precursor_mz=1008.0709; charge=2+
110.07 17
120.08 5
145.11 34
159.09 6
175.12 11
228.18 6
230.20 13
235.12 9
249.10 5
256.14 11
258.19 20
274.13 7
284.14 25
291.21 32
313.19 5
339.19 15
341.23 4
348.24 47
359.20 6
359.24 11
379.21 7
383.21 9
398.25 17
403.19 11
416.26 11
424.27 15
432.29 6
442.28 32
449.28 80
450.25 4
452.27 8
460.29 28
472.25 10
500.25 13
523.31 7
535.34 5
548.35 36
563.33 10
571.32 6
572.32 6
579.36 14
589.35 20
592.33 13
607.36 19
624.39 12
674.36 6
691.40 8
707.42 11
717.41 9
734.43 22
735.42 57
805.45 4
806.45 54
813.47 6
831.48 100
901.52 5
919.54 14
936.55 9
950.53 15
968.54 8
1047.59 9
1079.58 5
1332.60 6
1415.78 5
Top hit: [+144.1021]-LTTFQALQHPWVTGK[+144.1021]
Match confidence: 0.99
PTMs: an iTRAQ 4-plex tag on the N-terminus and an iTRAQ 4-plex tag on K15
Theoretical neutral mass: 2014.1244 Da
Backbone bonds with an ion: 14 of 14
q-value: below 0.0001
Taxon: Mus musculus
What each peak is:
  110.07 imm. H
  120.08 imm. F
  145.11 cleaved tag
  159.09 imm. W
  230.20 a1
  235.12 internal-HP
  256.14 internal-PW-CO
  258.19 b1
  284.14 internal-PW
  291.21 y1
  313.19 internal-QAL
  341.23 b2-H2O
  348.24 y2
  359.24 b2
  379.21 internal-LQH
  383.21 internal-PWV
  432.29 a3
  442.28 b3-H2O
  449.28 y3
  450.25 internal-ALQH
  460.29 b3
  548.35 y4
  579.36 a4
  589.35 b4-H2O
  607.36 b4
  707.42 a5
  717.41 b5-H2O
  734.43 y5
  735.42 b5
  806.45 b6
  813.47 y6-H2O
  831.48 y6
  901.52 b7-H2O
  919.54 b7
  950.53 y7-H2O
  968.54 y7
  1047.59 b8
  1079.58 y8-NH3

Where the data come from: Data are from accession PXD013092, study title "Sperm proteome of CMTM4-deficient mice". Organism of origin: Mus musculus. Conditions of this sample: material: sperm; itraq mix: Cmtm4 knockout and wild type. Cleavage enzyme: trypsin. Instrument: Q Exactive.